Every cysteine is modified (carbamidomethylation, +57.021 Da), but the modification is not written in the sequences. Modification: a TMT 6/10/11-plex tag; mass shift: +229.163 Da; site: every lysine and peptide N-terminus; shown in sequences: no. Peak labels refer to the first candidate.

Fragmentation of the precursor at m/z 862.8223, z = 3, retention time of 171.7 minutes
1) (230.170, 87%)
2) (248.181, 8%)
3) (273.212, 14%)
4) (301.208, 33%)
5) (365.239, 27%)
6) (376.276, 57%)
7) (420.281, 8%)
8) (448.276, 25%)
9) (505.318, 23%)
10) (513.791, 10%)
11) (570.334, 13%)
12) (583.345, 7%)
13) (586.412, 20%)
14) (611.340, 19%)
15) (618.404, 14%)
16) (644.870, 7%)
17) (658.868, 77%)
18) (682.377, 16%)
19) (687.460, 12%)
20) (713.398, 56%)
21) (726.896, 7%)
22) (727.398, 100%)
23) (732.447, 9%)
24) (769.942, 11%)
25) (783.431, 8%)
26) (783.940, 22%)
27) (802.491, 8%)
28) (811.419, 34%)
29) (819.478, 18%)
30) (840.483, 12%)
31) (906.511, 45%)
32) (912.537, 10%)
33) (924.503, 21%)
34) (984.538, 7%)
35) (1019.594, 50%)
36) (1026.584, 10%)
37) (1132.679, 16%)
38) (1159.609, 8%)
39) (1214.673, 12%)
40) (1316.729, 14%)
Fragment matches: intact tag = 230.17 | y1+ = 376.28 | y3+ = 586.41 | y4+ = 687.46 | y5+ = 802.49 | b6+ = 912.54 | b7+ = 1026.58
Peptide matches:
  ILQEAQNLM(ox)ALTNVDTPLK | 90%
Modified residues: oxidation on M9
Error: -2.1 ppm
Intensity explained: 21%
Protein match: Cell division cycle 5-like protein (CDC5L, Q99459)
Position in protein: 362-380
Observed mass: 2585.445 Da
Order taken from the database: I1-Q6, L8-V14, P17-L18

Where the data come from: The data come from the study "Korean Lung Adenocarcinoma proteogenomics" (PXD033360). Species sampled: Homo sapiens. Experimental condition: material: lung tissue; clinical group: never-smoker lung adenocarcinoma without EGFR or ALK alteration; extract: tryptic peptides, high-pH reversed-phase fraction, global proteome; fraction: 7. Proteins were subjected to digestion with trypsin. Data were collected with HCD fragmentation on Q Exactive.